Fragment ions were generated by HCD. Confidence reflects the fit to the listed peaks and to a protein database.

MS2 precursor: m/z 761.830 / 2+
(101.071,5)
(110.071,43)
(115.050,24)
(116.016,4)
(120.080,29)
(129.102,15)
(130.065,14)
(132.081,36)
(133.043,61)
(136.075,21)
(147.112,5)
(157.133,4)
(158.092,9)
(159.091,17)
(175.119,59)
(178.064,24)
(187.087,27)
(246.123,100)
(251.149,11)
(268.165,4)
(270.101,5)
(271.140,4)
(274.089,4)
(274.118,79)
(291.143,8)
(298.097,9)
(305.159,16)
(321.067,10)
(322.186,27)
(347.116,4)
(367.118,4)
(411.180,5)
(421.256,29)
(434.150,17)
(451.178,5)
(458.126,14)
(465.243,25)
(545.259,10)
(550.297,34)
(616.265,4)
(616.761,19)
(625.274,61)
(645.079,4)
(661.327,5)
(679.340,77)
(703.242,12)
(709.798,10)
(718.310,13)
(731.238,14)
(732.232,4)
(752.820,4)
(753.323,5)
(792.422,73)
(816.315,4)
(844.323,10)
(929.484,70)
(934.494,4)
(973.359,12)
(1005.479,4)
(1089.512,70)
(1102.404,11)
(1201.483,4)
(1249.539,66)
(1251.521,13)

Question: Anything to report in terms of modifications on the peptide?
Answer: Yes, this peptide carries carbamidomethylation on C3 and carbamidomethylation on C4.

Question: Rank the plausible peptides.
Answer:
  SWC[Carbamidomethyl]C[Carbamidomethyl]HLEEVFR 0.99

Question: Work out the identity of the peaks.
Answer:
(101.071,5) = ?
(110.071,43) = Imm-H
(115.050,24) = ?
(116.016,4) = ?
(120.080,29) = Imm-F
(129.102,15) = ?
(130.065,14) = ?
(132.081,36) = ?
(133.043,61) = Imm-C(cam)
(136.075,21) = ?
(147.112,5) = ?
(157.133,4) = ?
(158.092,9) = y1-17
(159.091,17) = Imm-W
(175.119,59) = y1
(178.064,24) = ?
(187.087,27) = ?
(246.123,100) = a2
(251.149,11) = internal HL
(268.165,4) = ?
(270.101,5) = internal C[Carbamidomethyl]H-28
(271.140,4) = ?
(274.089,4) = ?
(274.118,79) = b2
(291.143,8) = ?
(298.097,9) = internal C[Carbamidomethyl]H
(305.159,16) = y2-17
(321.067,10) = internal C[Carbamidomethyl]C[Carbamidomethyl]
(322.186,27) = y2
(347.116,4) = internal WC[Carbamidomethyl]
(367.118,4) = ?
(411.180,5) = internal C[Carbamidomethyl]HL
(421.256,29) = y3
(434.150,17) = b3
(451.178,5) = ?
(458.126,14) = internal C[Carbamidomethyl]C[Carbamidomethyl]H
(465.243,25) = y7(2+)
(545.259,10) = y8(2+)
(550.297,34) = y4
(616.265,4) = y9-18(2+)
(616.761,19) = y9-17(2+)
(625.274,61) = y9(2+)
(645.079,4) = ?
(661.327,5) = y5-18
(679.340,77) = y5
(703.242,12) = a5
(709.798,10) = y10-17(2+)
(718.310,13) = y10(2+)
(731.238,14) = b5
(732.232,4) = ?
(752.820,4) = p-18(2+)
(753.323,5) = p-17(2+)
(792.422,73) = y6
(816.315,4) = ?
(844.323,10) = b6
(929.484,70) = y7
(934.494,4) = ?
(973.359,12) = b7
(1005.479,4) = ?
(1089.512,70) = y8
(1102.404,11) = b8
(1201.483,4) = b9
(1249.539,66) = y9
(1251.521,13) = ?

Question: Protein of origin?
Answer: Caspase-4 (CASP4, P49662), residues 334 to 344.

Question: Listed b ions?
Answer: b2, b3, b5, b6, b7, b8 and b9.

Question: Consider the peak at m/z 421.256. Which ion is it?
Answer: Peak m/z 421.256 -> y3: the last 3 residues (VFR), charge 1+.

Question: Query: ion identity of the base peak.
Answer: Ion a2 is the peak at m/z 246.123: the first 2 residues (SW), charge 1+, minus CO.